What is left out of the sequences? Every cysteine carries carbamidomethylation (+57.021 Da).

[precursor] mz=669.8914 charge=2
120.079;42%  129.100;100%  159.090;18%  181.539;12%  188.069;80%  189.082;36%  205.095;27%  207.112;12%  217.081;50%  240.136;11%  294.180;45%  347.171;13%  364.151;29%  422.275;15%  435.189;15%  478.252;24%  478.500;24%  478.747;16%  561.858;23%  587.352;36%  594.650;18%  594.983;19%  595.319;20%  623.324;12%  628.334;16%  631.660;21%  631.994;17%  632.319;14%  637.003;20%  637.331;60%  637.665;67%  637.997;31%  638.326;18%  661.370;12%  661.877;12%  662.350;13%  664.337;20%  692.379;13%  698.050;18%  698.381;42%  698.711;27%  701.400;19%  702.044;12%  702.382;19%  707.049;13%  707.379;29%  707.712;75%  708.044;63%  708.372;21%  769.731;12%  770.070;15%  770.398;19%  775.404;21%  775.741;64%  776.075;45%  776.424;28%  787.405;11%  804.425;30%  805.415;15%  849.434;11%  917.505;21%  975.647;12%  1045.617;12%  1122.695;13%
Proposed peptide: SEFAQKLLKKF
How sure: confident, 99%
Other possibilities: -
Molecular formula: C64H103N15O16
Monoisotopic mass: 1337.7707 Da
Mass error: -1.8 ppm
Cleavages seen: 7 of 10
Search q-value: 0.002
From protein: Extracellular glycoprotein lacritin (LACRT, Q9GZZ8)
Residues: 121-131
Species: Homo sapiens
Measured neutral mass: 1337.768 Da
Stretches of unproven order: S1-E2, Q5-L7
Annotation:
* 217.08 = b2
* 294.18 = y2
* 120.08 = F immonium
* 587.35 = b10 2+
* 804.43 = b7
* 364.15 = b3
* 776.42 = a7
* 561.86 = y9 2+
* 917.51 = b8
* 422.28 = y3
* 435.19 = b4
* 347.17 = internal FAQ
* 1122.70 = y9
* 975.65 = y8
* 1045.62 = b9
* 661.88 = precursor-NH3 2+ isotope
* 661.37 = precursor-NH3 2+
* 787.41 = b7-NH3

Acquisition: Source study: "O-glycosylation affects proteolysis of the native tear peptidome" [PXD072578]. Derived from Homo sapiens. Conditions of this sample: material: tear fluid; extract: endogenous peptides (10 kDa filtrate). No digest: the peptides were measured without adding a protease. Mass spectrometer: Orbitrap Eclipse. Fragmentation method: HCD.